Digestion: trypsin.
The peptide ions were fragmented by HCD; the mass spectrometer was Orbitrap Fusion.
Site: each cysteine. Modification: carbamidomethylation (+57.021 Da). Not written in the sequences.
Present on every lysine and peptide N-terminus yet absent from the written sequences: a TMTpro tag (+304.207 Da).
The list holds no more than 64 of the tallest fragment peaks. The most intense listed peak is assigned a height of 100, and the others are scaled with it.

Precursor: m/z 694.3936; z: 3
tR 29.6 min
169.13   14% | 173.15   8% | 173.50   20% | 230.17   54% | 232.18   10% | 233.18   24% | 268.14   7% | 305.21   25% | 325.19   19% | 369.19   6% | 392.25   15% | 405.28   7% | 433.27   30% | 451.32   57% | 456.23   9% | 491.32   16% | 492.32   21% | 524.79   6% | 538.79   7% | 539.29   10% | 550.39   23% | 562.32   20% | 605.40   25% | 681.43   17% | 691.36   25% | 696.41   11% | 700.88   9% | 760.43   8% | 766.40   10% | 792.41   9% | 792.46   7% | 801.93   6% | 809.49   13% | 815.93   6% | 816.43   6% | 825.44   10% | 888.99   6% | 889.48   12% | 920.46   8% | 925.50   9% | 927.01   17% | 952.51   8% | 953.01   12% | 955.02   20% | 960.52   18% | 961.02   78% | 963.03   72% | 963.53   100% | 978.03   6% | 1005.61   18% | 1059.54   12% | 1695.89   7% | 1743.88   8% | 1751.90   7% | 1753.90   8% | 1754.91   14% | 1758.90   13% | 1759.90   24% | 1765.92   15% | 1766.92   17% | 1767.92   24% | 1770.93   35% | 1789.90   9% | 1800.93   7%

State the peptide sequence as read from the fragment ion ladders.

The neutral mass is 2080.159 Da for the 3+ precursor at m/z 694.3936.

We read the y series from the C-terminus, starting from water plus a proton (19.018):
y1 451.32: +432.30 = K(+304.21)
y2 550.39: +99.07 = V
y3 681.43: +131.04 = M
y4 809.49: +128.06 = Q
y6 1005.61: +196.12 = possibly P + V (order not shown)
From: last y ion; to: whole peptide (MH+); difference: 1075.56 = an open gap

b ladder (N-terminus first), start = proton (1.007):
b1 433.27: +432.26 = Q with the terminal +304.21
b2 562.32: +129.05 = E
b3 691.36: +129.04 = E
b4 792.41: +101.05 = T
b5 920.46: +128.05 = Q

The complement of y 1005.61 lies 156.10 from b 920.46: R

These steps get as far as QEETQR[196.12 Da]QMVK, leaving the gaps open.

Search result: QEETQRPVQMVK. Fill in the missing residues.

PV accounts for the 196.12 gap (calc. 196.121).
Peptide mass: 2080.160 Da (calculated).

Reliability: firm
Peak identities:
mz,ion
305.21,cleaved tag
325.19,internal-PVQ
405.28,a1
433.27,b1
451.32,y1
456.23,internal-PVQM
538.79,b6 2+
550.39,y2
562.32,b2
681.43,y3
691.36,b3
700.88,b9 2+
760.43,y10 2+
766.40,b10 2+
792.41,b4
792.46,y4-NH3
809.49,y4
815.93,b11 2+
816.43,b11 2+ isotope
920.46,b5
1005.61,y6
1059.54,b6-NH3